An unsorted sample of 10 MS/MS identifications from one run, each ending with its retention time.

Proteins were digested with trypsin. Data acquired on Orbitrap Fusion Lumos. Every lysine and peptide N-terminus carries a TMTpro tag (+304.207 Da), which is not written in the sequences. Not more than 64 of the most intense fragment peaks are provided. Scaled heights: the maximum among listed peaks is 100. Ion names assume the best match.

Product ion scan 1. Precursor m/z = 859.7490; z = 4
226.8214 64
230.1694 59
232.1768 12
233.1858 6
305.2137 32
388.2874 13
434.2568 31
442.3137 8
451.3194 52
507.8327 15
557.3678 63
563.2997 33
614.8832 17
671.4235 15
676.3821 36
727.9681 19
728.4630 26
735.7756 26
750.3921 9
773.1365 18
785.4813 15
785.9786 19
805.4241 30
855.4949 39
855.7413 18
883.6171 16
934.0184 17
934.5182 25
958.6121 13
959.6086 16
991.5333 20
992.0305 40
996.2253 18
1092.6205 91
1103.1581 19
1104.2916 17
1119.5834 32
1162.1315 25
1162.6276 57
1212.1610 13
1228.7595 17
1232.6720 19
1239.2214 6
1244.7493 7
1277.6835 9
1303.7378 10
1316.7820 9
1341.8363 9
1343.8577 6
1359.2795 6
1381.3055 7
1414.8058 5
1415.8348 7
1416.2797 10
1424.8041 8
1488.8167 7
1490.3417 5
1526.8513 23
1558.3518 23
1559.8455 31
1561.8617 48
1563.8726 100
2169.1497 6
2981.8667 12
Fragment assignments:
whole tag 305.2137
b1+ 434.2568
y2++ 442.3137
y1+ 451.3194
y3++ 507.8327
y4++ 557.3678
b2+ 563.2997
y5++ 614.8832
y6++ 671.4235
b3+ 676.3821
y7++ 727.9681
SKDD internal 750.3921
y12+++ 773.1365
y8++ 785.4813
y8++ M+1 785.9786
b4+ 805.4241
precursor-NH3++++ 855.4949
precursor-NH3++++ M+1 855.7413
y2+ 883.6171
b12++ 934.0184
b12++ M+1 934.5182
b13++ 991.5333
b13++ M+1 992.0305
b8+ 1119.5834
b16++ 1162.1315
b16++ M+1 1162.6276
y5+ 1228.7595
b9+ 1232.6720
y6+ 1341.8363
First choice: EEIEGSGILSKDDIIDVMKK, 0.99
RT: 83.5 min

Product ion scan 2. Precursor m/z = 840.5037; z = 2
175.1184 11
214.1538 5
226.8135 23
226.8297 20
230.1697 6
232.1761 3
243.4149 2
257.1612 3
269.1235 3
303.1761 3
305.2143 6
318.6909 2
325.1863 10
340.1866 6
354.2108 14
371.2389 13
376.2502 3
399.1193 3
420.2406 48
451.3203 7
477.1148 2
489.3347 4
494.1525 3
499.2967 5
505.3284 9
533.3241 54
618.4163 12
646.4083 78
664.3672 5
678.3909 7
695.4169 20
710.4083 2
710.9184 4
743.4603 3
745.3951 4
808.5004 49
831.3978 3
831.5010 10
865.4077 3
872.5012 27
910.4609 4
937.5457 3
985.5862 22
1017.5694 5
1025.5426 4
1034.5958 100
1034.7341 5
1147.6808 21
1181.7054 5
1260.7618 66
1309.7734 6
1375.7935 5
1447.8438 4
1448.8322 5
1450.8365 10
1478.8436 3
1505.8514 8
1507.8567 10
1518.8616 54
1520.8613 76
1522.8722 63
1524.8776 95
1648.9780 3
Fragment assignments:
y1+ 175.1184
y2-NH3+ 257.1612
whole tag 305.2143
PVQ internal 325.1863
LPE internal 340.1866
y3-NH3+ 354.2108
y3+ 371.2389
b1+ 420.2406
y4+ 499.2967
a2+ 505.3284
b2+ 533.3241
a3+ 618.4163
b3+ 646.4083
PELPVQ internal 664.3672
y6-NH3+ 678.3909
y6+ 695.4169
b4+ 743.4603
y7+ 808.5004
precursor-H2O++ 831.5010
b5+ 872.5012
y8+ 937.5457
b6+ 985.5862
y9-NH3+ 1017.5694
y9+ 1034.5958
y10+ 1147.6808
b8+ 1181.7054
y11+ 1260.7618
b9+ 1309.7734
First choice: DLLPELPVQPVR, 0.99
RT: 83.5 min

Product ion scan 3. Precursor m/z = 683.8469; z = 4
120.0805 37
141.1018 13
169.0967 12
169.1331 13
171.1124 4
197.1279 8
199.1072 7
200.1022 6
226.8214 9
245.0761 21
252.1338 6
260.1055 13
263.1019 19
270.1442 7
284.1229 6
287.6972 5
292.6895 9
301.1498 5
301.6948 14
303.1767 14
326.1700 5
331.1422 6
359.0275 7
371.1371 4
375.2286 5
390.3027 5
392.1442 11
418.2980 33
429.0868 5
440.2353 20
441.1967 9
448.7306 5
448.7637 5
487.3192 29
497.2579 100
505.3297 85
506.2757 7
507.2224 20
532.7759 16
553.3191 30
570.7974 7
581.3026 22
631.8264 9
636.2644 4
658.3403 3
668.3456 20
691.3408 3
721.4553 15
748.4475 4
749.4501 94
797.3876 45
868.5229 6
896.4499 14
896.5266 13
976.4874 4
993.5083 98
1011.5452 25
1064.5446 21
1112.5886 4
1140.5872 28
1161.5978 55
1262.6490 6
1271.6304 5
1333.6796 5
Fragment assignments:
F immonium 120.0805
PA-CO internal 141.1018
PA internal 169.0967
PV-CO internal 169.1331
TP-CO internal 171.1124
PV internal 197.1279
TP internal 199.1072
QA internal 200.1022
DE internal 245.0761
ATP-H2O internal 252.1338
MQ internal 260.1055
FD internal 263.1019
ATP internal 270.1442
QAT internal 301.1498
y3+ 303.1767
PVE internal 326.1700
MQA internal 331.1422
a1+ 390.3027
FDE internal 392.1442
b1+ 418.2980
y4+ 440.2353
PVED internal 441.1967
y8++ 448.7306
b2-H2O+ 487.3192
y9++ 497.2579
b2+ 505.3297
PFFD internal 507.2224
y10++ 532.7759
y5+ 553.3191
y11++ 581.3026
y12++ 631.8264
PFFDE internal 636.2644
y13-H2O++ 658.3403
y6+ 668.3456
PVEDIH internal 691.3408
a4+ 721.4553
b4+ 749.4501
y7+ 797.3876
y8+ 896.4499
y9-NH3+ 976.4874
y9+ 993.5083
b6+ 1011.5452
y10+ 1064.5446
a7+ 1112.5886
b7+ 1140.5872
y11+ 1161.5978
y12+ 1262.6490
b8+ 1271.6304
y13+ 1333.6796
First choice: LSPFFDEMQATPAPVEDIHGAR, 0.99
RT: 82.6 min

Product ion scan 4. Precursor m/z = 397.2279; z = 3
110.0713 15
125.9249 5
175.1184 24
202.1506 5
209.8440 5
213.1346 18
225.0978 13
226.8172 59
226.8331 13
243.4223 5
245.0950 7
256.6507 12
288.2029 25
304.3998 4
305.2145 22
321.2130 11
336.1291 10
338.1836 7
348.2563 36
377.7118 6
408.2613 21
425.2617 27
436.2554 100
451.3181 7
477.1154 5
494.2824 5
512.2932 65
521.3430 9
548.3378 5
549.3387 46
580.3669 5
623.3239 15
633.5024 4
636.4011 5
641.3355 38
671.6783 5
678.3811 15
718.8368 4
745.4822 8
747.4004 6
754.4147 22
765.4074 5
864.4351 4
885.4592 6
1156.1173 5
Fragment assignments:
H immonium 110.0713
y1+ 175.1184
y3++ 213.1346
SH internal 225.0978
y4++ 256.6507
y2+ 288.2029
whole tag 305.2145
SHL internal 338.1836
y6++ 377.7118
a1+ 408.2613
y3+ 425.2617
b1+ 436.2554
y4-H2O+ 494.2824
y4+ 512.2932
a2+ 521.3430
b2+ 549.3387
y5-H2O+ 623.3239
y5+ 641.3355
b3+ 678.3811
b4-H2O+ 747.4004
y6+ 754.4147
b4+ 765.4074
First choice: MLESHLR, 0.99
RT: 46.4 min

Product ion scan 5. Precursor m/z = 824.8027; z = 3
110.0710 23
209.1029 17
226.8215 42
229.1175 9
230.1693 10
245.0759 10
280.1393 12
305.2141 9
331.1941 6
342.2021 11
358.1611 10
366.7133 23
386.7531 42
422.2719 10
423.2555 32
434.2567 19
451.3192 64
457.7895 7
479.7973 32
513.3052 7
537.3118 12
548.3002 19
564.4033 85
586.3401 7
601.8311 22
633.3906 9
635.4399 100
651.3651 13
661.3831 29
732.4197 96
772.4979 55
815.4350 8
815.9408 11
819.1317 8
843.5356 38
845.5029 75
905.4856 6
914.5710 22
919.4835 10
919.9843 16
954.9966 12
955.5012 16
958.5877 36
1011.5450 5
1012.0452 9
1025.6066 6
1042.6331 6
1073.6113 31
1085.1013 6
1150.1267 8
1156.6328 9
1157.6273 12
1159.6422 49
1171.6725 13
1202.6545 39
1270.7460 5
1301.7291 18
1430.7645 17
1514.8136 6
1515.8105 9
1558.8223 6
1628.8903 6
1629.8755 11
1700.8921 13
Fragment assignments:
H immonium 110.0710
AH internal 209.1029
LD internal 229.1175
DE internal 245.0759
AAH internal 280.1393
whole tag 305.2141
LLD internal 342.2021
LDE internal 358.1611
y4++ 386.7531
y5++ 422.2719
b1+ 434.2567
y1+ 451.3192
y6++ 457.7895
y7-NH3++ 513.3052
b2+ 548.3002
y2+ 564.4033
y8++ 586.3401
a3+ 633.3906
y3+ 635.4399
b3+ 661.3831
b4+ 732.4197
y4+ 772.4979
precursor-NH3+++ 819.1317
y5+ 843.5356
b5+ 845.5029
y6+ 914.5710
b14++ 919.4835
b14++ M+1 919.9843
b15++ 954.9966
b15++ M+1 955.5012
b6+ 958.5877
b16++ 1011.5450
b16++ M+1 1012.0452
y7-NH3+ 1025.6066
y7+ 1042.6331
b7+ 1073.6113
y8+ 1171.6725
b8+ 1202.6545
y9+ 1270.7460
b9+ 1301.7291
b10+ 1430.7645
y11+ 1514.8136
y11+ M+1 1515.8105
b11+ 1558.8223
b12+ 1629.8755
b13+ 1700.8921
First choice: ENLALLDEVEQAAHALK, 0.99
RT: 89.9 min

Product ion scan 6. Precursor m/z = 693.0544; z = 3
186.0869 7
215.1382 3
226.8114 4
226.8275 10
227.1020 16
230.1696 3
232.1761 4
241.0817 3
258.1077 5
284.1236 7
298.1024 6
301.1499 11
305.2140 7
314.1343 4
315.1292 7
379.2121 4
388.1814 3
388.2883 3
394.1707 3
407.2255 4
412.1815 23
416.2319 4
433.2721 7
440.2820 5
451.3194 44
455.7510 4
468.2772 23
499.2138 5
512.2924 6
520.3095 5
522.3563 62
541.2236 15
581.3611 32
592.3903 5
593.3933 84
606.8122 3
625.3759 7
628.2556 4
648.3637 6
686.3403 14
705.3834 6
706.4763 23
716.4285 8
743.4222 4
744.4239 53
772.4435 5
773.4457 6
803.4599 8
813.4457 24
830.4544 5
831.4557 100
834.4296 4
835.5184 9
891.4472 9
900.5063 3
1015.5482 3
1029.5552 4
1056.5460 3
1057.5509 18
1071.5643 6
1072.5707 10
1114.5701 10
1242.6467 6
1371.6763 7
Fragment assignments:
GQ internal 186.0869
PE internal 227.1020
QE internal 258.1077
PEG internal 284.1236
whole tag 305.2140
SPE internal 314.1343
EGQ internal 315.1292
PEGQ internal 412.1815
a1+ 440.2820
y1+ 451.3194
b1+ 468.2772
y2+ 522.3563
PEGQE internal 541.2236
b2+ 581.3611
y3+ 593.3933
y4+ 706.4763
a3+ 716.4285
b3+ 744.4239
a4+ 803.4599
b4-H2O+ 813.4457
b4+ 831.4557
y5+ 835.5184
a6+ 1029.5552
b6+ 1057.5509
b7+ 1114.5701
b9+ 1371.6763
First choice: YLYSPEGQEIAAK, 0.99
Probably co-isolated: GASQGEGLGNQFLSHIR [z=3] - b2+ 433.2721, y4+ 512.2924, y5+ 625.3759, b4+ 648.3637, b5+ 705.3834, y6+ 772.4435, b6+ 834.4296, b7+ 891.4472, y7+ 900.5063, y9+ 1071.5643
RT: 66.5 min

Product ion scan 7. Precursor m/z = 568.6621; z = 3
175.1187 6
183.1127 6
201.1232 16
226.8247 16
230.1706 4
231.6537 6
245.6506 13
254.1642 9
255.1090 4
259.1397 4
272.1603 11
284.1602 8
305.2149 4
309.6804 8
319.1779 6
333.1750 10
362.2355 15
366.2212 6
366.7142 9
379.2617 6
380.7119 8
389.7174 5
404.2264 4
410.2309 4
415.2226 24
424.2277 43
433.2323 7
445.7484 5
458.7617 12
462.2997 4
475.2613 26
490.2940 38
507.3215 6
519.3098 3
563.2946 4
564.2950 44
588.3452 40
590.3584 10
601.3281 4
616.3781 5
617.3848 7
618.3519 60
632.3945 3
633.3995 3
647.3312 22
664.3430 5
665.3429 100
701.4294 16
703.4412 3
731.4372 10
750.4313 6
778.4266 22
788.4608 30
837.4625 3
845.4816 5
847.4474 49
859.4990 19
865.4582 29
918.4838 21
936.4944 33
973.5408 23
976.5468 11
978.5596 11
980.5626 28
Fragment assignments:
y1+ 175.1187
y2-NH3+ 259.1397
ASI internal 272.1603
whole tag 305.2149
b1+ 362.2355
y3+ 404.2264
a2+ 462.2997
y4+ 475.2613
b2+ 490.2940
y5+ 588.3452
a3+ 590.3584
b3-NH3+ 601.3281
b3+ 618.3519
y6+ 701.4294
a4+ 703.4412
b4+ 731.4372
y7+ 788.4608
b5+ 845.4816
y8+ 859.4990
y9+ 973.5408
First choice: GQQLNASIIAQTR, 0.99
RT: 56.2 min

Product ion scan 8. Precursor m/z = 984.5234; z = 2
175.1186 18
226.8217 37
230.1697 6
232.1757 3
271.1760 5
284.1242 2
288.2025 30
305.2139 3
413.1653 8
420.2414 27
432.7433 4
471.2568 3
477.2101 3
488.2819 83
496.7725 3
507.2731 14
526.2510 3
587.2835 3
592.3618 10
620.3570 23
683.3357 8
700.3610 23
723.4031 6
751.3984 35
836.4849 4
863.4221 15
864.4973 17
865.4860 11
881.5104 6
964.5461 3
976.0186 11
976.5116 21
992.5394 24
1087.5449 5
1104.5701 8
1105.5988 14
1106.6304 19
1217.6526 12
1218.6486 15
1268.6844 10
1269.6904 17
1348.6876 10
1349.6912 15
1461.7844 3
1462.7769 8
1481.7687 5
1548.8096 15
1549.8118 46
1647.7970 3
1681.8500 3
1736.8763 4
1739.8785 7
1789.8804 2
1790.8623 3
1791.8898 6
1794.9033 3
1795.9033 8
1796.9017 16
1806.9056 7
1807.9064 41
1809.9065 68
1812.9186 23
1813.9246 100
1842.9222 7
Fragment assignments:
y1+ 175.1186
y2-NH3+ 271.1760
PDA internal 284.1242
y2+ 288.2025
whole tag 305.2139
PDAE internal 413.1653
b1+ 420.2414
y4-NH3+ 471.2568
y4+ 488.2819
b2+ 507.2731
PDAEL internal 526.2510
a3+ 592.3618
b3+ 620.3570
y6-NH3+ 683.3357
y6+ 700.3610
a4+ 723.4031
b4+ 751.3984
y7+ 863.4221
a6+ 964.5461
precursor-NH3++ 976.0186
y8+ 976.5116
b6+ 992.5394
y9-NH3+ 1087.5449
y9+ 1104.5701
y10+ 1217.6526
y10+ M+1 1218.6486
b8+ 1268.6844
y11+ 1348.6876
y11+ M+1 1349.6912
y12+ 1461.7844
y13+ 1548.8096
First choice: DSLMLQLYPDAELR, 0.99
RT: 84.4 min

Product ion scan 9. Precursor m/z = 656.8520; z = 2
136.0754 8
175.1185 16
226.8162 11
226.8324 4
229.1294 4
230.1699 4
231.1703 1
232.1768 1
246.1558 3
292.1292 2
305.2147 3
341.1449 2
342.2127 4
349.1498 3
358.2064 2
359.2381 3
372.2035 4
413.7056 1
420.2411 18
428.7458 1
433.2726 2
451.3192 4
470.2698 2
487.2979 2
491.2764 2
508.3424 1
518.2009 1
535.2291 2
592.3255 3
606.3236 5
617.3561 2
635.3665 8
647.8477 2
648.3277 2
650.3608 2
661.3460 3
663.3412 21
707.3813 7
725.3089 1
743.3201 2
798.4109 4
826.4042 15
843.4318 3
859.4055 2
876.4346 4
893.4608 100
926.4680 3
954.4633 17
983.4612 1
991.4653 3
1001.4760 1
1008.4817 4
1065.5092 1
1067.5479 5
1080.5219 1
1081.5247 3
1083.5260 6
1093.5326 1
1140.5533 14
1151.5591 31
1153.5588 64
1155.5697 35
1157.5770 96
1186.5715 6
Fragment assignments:
Y immonium 136.0754
y1+ 175.1185
y2-NH3+ 229.1294
y2+ 246.1558
YQ internal 292.1292
whole tag 305.2147
y3-NH3+ 342.2127
GYQ internal 349.1498
y3+ 359.2381
b1+ 420.2411
y4-NH3+ 470.2698
y4+ 487.2979
WGYQ internal 535.2291
b2+ 606.3236
precursor-H2O++ 647.8477
y5+ 650.3608
b3+ 663.3412
y6+ 707.3813
a4+ 798.4109
b4+ 826.4042
y7-NH3+ 876.4346
y7+ 893.4608
a5+ 926.4680
b5+ 954.4633
b6+ 1067.5479
First choice: DWGYQLAR, 0.99
RT: 61.6 min

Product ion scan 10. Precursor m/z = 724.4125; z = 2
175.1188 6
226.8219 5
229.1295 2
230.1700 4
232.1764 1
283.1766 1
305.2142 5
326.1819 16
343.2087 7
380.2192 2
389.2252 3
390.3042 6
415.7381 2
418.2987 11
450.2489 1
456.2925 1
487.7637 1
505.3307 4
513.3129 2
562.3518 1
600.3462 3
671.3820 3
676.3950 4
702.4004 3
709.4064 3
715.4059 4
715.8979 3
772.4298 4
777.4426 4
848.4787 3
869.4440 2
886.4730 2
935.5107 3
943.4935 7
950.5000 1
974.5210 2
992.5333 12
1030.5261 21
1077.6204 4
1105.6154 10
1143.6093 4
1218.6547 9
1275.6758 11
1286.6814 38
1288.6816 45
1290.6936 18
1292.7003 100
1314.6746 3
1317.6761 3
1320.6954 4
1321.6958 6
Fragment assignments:
y1+ 175.1188
y2-NH3+ 229.1295
whole tag 305.2142
y3-NH3+ 326.1819
y3+ 343.2087
a1+ 390.3042
b1+ 418.2987
y4+ 456.2925
b2+ 505.3307
y5+ 513.3129
b3+ 562.3518
y6+ 600.3462
y7+ 671.3820
b4+ 676.3950
precursor-H2O++ 715.4059
precursor-NH3++ 715.8979
y8+ 772.4298
b5+ 777.4426
b6+ 848.4787
y9-NH3+ 869.4440
y9+ 886.4730
b7+ 935.5107
y10+ 943.4935
b8-H2O+ 974.5210
b8+ 992.5333
y11+ 1030.5261
a9+ 1077.6204
b9+ 1105.6154
First choice: LSGNTASGLPAR, 0.99
RT: 47.0 min